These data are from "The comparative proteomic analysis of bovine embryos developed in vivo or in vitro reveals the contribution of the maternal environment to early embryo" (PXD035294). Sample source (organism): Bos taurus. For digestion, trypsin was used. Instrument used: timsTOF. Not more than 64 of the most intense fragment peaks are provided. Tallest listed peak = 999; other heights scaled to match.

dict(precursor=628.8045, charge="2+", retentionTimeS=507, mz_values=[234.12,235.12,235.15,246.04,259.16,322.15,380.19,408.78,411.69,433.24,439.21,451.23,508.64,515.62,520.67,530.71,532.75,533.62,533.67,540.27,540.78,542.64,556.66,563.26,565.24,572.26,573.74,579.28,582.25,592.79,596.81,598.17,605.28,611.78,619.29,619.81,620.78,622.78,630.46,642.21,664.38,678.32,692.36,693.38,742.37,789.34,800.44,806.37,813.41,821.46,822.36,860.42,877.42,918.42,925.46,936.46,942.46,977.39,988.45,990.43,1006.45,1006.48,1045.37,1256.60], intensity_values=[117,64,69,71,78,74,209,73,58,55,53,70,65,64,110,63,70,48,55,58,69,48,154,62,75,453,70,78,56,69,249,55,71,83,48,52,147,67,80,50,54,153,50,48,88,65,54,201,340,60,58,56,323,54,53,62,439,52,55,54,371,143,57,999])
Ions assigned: 1256.60 -> precursor | 572.26 -> y9++ | 1006.45 -> y8 | 877.42 -> y7 | 380.19 -> b3 | 806.37 -> y6 | 678.32 -> y5 | 742.37 -> y6-CH4SO | 579.28 -> b5 | 565.24 -> y4 | 322.15 -> y2 | 451.23 -> b4 | 532.75 -> b9-H2O++ | 789.34 -> y6-NH3 | 563.26 -> y9-H2O++ | 988.45 -> y8-H2O | 918.42 -> b8-NH3 | 439.21 -> y7++ | 619.81 -> precursor-H2O++ | 692.36 -> b6
Putative peptide: IHEAQIQDM[Oxidation]R
Conf.: very strong
Not ruled out: nothing close
Mods: oxidation on M9 | Formula: C51H85N17O18S | Calculated mass: 1255.5979 Da | Explained intensity: 48% | Bonds covered: 7 of 9 | Protein: Myosin-9 (MYH9, F1MQ37)